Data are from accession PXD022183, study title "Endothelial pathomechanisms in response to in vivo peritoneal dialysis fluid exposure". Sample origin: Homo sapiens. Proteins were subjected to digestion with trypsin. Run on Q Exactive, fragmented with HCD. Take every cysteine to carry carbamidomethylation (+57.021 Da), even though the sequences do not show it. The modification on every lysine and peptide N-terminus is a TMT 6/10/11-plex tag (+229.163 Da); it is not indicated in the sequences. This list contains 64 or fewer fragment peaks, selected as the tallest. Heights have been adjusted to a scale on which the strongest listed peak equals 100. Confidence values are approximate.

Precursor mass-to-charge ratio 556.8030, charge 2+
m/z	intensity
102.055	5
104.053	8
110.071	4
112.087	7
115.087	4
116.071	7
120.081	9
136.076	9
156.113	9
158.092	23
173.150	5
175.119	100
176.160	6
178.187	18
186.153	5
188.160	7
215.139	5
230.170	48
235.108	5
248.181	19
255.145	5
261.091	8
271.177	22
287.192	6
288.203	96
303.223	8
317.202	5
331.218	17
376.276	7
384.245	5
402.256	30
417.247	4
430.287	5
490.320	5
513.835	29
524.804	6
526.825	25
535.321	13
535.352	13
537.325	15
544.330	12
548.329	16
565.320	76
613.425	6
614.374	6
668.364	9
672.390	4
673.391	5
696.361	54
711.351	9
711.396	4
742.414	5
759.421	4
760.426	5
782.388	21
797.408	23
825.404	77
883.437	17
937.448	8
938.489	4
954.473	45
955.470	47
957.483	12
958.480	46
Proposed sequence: ATYMELR (65%); else TAYMELR (30%)
Explained peaks under the best match: y_1+ at 175.119, y_2+ at 288.203, b_5+ at 825.404, b_3+ at 565.320, b_4+ at 696.361, cleaved tag at 230.170, b_2+ at 402.256, y_1-NH3+ at 158.092, a_5+ at 797.408, y_2-NH3+ at 271.177, a_3+ at 537.325, y_5+ at 711.351, imm. Y at 136.076, a_4+ at 668.364, imm. M at 104.053, internal ME at 261.091, imm. R-NH3 at 112.087, b_2-H2O+ at 384.245, imm. E at 102.055, b_6+ at 938.489, y_3+ at 417.247